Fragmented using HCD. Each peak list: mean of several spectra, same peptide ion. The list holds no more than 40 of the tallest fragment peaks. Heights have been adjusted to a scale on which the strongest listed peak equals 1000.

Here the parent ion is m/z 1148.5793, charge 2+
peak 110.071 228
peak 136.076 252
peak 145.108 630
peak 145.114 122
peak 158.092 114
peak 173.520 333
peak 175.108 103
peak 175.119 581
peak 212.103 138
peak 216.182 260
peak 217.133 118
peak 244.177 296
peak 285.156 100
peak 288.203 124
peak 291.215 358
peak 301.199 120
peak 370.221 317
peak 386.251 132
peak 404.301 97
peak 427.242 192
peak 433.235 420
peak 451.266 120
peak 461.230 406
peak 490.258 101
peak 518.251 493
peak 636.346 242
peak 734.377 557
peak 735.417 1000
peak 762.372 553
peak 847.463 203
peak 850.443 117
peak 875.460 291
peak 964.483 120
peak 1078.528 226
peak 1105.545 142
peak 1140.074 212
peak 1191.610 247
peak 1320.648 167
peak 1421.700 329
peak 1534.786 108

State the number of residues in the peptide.
19 amino acid residues.

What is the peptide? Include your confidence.
1. (+144.10)-VGC(+57.02)GPFLTELNNDVGQYLR (0.99)

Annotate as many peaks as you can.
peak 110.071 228 unknown
peak 136.076 252 Imm-Y
peak 145.108 630 whole tag
peak 145.114 122 unknown
peak 158.092 114 y1-NH3
peak 173.520 333 unknown
peak 175.108 103 unknown
peak 175.119 581 y1
peak 212.103 138 unknown
peak 216.182 260 a1
peak 217.133 118 unknown
peak 244.177 296 b1
peak 285.156 100 internal VGQ
peak 288.203 124 y2
peak 291.215 358 unknown
peak 301.199 120 b2
peak 370.221 317 unknown
peak 386.251 132 unknown
peak 404.301 97 unknown
peak 427.242 192 unknown
peak 433.235 420 a3
peak 451.266 120 y3
peak 461.230 406 b3
peak 490.258 101 a4
peak 518.251 493 b4
peak 636.346 242 y5
peak 734.377 557 a6
peak 735.417 1000 y6
peak 762.372 553 b6
peak 847.463 203 a7
peak 850.443 117 y7
peak 875.460 291 b7
peak 964.483 120 y8
peak 1078.528 226 y9
peak 1105.545 142 b9
peak 1140.074 212 parent-NH3 2+
peak 1191.610 247 y10
peak 1320.648 167 y11
peak 1421.700 329 y12
peak 1534.786 108 y13

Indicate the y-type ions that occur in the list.
y1, y2, y3, y5, y6, y7, y8, y9, y10, y11, y12 and y13.